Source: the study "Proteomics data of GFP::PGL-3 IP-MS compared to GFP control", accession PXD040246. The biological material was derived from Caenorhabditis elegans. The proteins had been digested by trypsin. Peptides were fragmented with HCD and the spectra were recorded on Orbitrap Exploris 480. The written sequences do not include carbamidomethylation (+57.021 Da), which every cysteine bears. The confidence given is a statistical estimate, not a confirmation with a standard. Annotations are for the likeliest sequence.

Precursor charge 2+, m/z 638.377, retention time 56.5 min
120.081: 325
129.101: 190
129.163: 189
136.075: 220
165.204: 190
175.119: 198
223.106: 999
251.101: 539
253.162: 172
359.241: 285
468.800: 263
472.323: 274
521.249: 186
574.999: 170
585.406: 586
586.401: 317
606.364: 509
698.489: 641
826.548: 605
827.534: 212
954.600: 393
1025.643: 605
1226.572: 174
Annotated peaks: 175.12 = y1, 359.24 = y3, 472.32 = y4, 585.41 = y5, 698.49 = y6, 826.55 = y7, 954.60 = y8, 1025.64 = y9, 251.10 = b2, 223.11 = a2, 136.08 = immonium Y
Peptide call: SYAQQLLLALR, probability 99%
Share of listed intensity explained: 65%
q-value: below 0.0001
Taxon: Caenorhabditis elegans
Precursor neutral mass: 1274.739 Da